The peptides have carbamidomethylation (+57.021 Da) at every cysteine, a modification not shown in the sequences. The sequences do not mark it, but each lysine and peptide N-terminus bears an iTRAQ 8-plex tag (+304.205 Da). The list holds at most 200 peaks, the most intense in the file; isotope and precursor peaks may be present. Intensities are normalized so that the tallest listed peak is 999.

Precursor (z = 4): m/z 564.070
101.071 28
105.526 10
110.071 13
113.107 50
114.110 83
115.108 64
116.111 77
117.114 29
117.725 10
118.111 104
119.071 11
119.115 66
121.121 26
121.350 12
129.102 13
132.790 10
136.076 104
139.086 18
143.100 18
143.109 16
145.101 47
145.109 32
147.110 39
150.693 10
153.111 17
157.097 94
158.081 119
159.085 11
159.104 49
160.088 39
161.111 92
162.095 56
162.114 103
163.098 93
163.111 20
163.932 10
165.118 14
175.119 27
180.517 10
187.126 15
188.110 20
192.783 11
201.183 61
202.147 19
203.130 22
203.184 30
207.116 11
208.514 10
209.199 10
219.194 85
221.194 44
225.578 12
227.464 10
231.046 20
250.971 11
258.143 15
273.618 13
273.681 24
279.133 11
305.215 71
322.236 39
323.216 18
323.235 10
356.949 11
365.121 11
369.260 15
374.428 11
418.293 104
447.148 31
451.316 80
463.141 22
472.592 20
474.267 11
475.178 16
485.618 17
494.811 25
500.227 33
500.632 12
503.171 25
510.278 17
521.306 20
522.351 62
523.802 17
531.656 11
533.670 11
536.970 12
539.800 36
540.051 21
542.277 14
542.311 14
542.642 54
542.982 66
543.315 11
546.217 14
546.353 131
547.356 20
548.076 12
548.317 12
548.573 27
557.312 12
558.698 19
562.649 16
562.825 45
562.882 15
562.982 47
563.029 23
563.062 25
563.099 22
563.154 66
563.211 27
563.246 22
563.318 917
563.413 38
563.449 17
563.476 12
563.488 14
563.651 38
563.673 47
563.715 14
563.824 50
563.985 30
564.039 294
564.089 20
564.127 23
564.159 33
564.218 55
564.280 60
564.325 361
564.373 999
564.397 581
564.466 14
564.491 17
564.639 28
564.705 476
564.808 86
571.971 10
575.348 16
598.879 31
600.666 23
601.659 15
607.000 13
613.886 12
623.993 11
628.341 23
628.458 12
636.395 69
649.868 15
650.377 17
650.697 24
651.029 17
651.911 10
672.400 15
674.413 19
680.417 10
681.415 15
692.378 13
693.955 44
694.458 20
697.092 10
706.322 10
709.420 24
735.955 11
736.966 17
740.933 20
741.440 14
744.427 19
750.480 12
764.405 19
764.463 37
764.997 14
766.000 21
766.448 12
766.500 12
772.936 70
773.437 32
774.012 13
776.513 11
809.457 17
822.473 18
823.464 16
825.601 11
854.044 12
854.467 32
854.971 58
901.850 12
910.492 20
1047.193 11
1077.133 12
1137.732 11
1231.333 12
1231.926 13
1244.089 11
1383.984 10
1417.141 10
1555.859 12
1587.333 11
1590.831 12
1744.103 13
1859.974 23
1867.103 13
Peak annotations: 101.071 imm(Q), 113.107 tag reporter, 114.110 tag reporter, 115.108 tag reporter, 116.111 tag reporter, 117.114 tag reporter, 118.111 tag reporter, 119.115 tag reporter, 121.121 tag reporter, 136.076 imm(Y), 305.215 intact tag, 418.293 b1, 451.316 y1, 522.351 y2, 546.353 b2, 547.356 b2 isotope, 548.076 prec-CH4SO^4+, 548.317 prec-CH4SO^4+ isotope, 548.573 prec-CH4SO^4+ 2nd isotope, 598.879 y6^2+, 636.395 y3, 672.400 y7^2+, 681.415 a3, 692.378 b3-NH3, 709.420 b3, 740.933 y10-CH4SO^2+, 741.440 y10-CH4SO^2+ isotope, 744.427 y9^2+, 764.463 y5, 766.448 b4, 772.936 y10^2+, 773.437 y10^2+ isotope, 809.457 b10^2+, 822.473 y11-CH4SO^2+, 823.464 b5, 854.467 y11^2+, 854.971 y11^2+ isotope, 910.492 b6
Match: IQYGGSM(+15.99)KGANAK
Probability correct: 99%
Formula: C77[13C]21H165N26[15N]3O28S
Explained intensity: 19%
Neutral mass: 2252.251 Da

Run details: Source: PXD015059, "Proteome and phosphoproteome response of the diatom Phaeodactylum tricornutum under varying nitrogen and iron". Sample origin: Phaeodactylum tricornutum. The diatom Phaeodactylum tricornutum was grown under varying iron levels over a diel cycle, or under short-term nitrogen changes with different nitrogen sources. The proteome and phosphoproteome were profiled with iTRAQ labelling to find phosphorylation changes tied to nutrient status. The sample: material: cells; fraction: fraction 4. Instrument used: LTQ Orbitrap Velos.